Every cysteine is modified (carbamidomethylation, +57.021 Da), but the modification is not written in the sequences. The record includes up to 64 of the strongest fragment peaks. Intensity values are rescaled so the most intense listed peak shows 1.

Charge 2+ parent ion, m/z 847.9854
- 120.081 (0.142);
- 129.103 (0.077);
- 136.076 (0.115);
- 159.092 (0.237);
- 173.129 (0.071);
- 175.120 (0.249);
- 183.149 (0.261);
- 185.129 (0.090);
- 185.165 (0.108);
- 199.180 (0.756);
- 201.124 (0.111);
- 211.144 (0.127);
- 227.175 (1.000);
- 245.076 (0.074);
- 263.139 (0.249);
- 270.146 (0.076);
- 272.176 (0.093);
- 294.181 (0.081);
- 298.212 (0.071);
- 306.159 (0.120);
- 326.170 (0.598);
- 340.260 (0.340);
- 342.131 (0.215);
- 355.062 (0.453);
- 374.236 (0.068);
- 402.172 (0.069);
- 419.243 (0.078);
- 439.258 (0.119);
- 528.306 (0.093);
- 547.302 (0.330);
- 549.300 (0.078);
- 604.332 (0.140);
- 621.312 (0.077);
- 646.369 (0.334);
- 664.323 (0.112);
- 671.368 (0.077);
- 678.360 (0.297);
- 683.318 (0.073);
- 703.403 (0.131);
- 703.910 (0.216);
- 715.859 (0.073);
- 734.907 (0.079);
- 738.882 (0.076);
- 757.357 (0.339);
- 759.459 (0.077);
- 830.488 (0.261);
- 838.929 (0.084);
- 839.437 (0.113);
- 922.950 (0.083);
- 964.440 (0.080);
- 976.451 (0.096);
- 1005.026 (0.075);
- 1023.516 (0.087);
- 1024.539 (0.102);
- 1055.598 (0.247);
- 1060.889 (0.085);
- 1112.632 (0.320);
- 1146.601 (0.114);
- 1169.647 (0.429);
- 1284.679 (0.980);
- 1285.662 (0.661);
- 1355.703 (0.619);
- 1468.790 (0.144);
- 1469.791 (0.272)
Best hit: IILAN[+0.9840]GGPQALVQIMR
Chance of being right: 0.99
PTMs: deamidation on N5 | Theoretical neutral mass: 1693.9549 Da | Mass error: +0.8 ppm | Bonds covered: 13 of 15 | Protein: Junction plakoglobin (JUP, P14923) | Location: 305-320 | Neutral mass: 1693.956 Da | Stretches of unproven order: P8-Q9
What each peak is: y1 175.120; LA internal 185.129; a2 199.180; b2 227.175; ILA internal 298.212; y2 306.159; b3 340.260; y3 419.243; y9 2+ 528.306; y4 547.302; y5 646.369; y13 2+ 678.360; y14 2+ 734.907; y6 759.459; y7 830.488; y9 1055.598; y10 1112.632; y11 1169.647; y12 1284.679; y13 1355.703; y14 1468.790

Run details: Species sampled: Homo sapiens. Conditions of this sample: run type: fraction series; strain: Hep3B; material: cells; health: hepatocellular carcinoma; method: Q Exactive, data-dependent LC-MS/MS; fraction: fraction 18. The experiment used HCD for fragmentation.